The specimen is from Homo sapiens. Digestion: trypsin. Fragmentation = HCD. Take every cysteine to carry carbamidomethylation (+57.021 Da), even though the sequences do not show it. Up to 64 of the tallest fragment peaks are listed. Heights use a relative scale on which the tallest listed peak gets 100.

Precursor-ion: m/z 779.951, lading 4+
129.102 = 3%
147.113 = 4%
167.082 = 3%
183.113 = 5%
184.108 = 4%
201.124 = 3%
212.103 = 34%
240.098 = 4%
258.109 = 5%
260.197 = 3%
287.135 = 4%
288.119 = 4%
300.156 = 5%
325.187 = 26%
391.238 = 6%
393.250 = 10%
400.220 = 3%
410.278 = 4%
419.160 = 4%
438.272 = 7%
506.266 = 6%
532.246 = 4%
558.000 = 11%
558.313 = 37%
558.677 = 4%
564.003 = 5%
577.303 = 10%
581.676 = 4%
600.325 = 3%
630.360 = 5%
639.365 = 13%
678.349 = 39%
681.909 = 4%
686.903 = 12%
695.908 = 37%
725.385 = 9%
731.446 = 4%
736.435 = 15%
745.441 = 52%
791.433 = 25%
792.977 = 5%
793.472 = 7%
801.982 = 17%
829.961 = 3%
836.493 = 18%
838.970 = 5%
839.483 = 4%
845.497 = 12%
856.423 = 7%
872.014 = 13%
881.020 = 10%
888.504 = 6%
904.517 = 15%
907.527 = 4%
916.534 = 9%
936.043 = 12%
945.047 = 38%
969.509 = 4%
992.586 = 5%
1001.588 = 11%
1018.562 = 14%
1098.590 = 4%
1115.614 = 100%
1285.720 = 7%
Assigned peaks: y1 147.11; y2 260.20; y3 391.24; y4 506.27; y5 577.30; y6 678.35; y7 791.43; y8 904.52; y9 1018.56; y10 1115.61; y10++ 558.31; y12 1285.72; b2 258.11; b11++ 639.37; b12++ 695.91; b13++ 745.44; b14++ 801.98; b15++ 845.50; b15+++ 564.00; b16++ 881.02; b17++ 916.53; b18++ 945.05; b19++ 1001.59; y1-H2O 129.10; y10-NH3 1098.59; b2-H2O 240.10; b12-H2O++ 686.90; b13-H2O++ 736.44; b14-H2O++ 792.98; b14-NH3++ 793.47; b15-H2O++ 836.49; b16-H2O++ 872.01; b17-H2O++ 907.53; b18-H2O++ 936.04; b19-H2O++ 992.59; int. IS-H2O 183.11; int. PN-CO 184.11; int. IS 201.12; int. PN 212.10; int. SAAG 287.14; int. TAD 288.12; int. LAD 300.16; int. IPN 325.19; int. TADM 419.16; int. IPNL 438.27
Match: EQLKKHTILADIVISAAGIPNLITADMIK - near certain
Molecular formula: C140H242N36O41S
Intensity explained: 87%
From protein: Bifunctional methylenetetrahydrofolate dehydrogenase/cyclohydrolase, mitochondrial (MTHFD2, P13995)
Protein positions: 238-266
Species: Homo sapiens
Measured neutral mass: 3115.775 Da